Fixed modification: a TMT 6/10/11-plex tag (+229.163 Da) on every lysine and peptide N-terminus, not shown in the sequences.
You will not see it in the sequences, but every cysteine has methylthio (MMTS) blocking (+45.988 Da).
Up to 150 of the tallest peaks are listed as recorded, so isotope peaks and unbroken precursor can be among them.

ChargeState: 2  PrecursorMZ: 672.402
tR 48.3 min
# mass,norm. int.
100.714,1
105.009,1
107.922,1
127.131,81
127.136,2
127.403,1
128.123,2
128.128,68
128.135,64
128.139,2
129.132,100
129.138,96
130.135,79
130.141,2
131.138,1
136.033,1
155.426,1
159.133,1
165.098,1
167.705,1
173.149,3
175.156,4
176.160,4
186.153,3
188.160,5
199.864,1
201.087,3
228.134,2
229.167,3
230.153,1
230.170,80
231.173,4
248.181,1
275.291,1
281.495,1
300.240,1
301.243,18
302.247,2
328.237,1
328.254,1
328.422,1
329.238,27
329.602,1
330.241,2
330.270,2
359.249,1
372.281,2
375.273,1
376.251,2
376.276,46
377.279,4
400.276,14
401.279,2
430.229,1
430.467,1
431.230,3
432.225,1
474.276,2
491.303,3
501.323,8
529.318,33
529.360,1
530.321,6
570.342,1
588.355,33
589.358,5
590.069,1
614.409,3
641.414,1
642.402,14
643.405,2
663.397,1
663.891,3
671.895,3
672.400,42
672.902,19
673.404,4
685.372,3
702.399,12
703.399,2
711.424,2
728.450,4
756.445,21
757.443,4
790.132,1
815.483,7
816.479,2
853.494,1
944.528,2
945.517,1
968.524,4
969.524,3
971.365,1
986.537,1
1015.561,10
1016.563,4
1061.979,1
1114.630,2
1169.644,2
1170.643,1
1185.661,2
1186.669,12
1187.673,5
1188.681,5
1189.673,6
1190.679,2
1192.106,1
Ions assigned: 376.276 y1, 491.303 y2, 588.355 y3, 702.399 y4, 815.483 y5, 944.528 y6, 1015.561 y7, 329.238 b1, 400.276 b2, 529.318 b3, 642.402 b4, 756.445 b5, 853.494 b6, 968.524 b7, 359.249 y1-NH3, 474.276 y2-NH3, 570.342 y3-H2O, 685.372 y4-NH3, 301.243 a1, 372.281 a2, 501.323 a3, 614.409 a4, 728.450 a5, 663.397 prec-H2O²⁺, 663.891 prec-NH3²⁺, 672.400 prec²⁺, 201.087 int(AE), 228.134 int(LN), 230.170 tag ion, 127.131 reporter, 127.136 reporter, 128.123 reporter, 128.128 reporter, 128.135 reporter, 128.139 reporter, 129.132 reporter, 129.138 reporter, 130.135 reporter, 130.141 reporter, 131.138 reporter, 231.173 tag ion+i, 302.247 a1+i, 330.241 b1+i, 377.279 y1+i, 401.279 b2+i, 530.321 b3+i, 589.358 y3+i, 643.405 b4+i, 672.902 prec²⁺+i, 673.404 prec²⁺+2i, 703.399 y4+i, 757.443 b5+i, 816.479 y5+i, 969.524 b7+i, 1016.563 y7+i
Shortlist:
#1 VAELNPDK | near certain
Modifications: only the fixed ones; Molecular formula: C54[13C]8H104N12[15N]2O18; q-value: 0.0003; Protein's organism: Oryctolagus cuniculus; Measured neutral mass: 1342.789 Da; Residues whose order the peaks leave open: none

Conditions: Organism of origin: Oryctolagus cuniculus. LV myocardium lysed in SDC/urea, TCEP/MMTS, acetone precipitation, Lys-C/trypsin digestion, TMT 10-plex labelling and pooling, high-pH reversed-phase fractionation, microflow (HALO C18, 1 mm) or nanoflow LC on Q Exactive Plus, positive mode MS2. Sample conditions: strain: New Zealand White; material: left ventricular myocardium; tmt channels: daunorubicin-treated and saline control, 3 animals each. Cleavage enzyme: trypsin. Spectra were acquired by HCD fragmentation.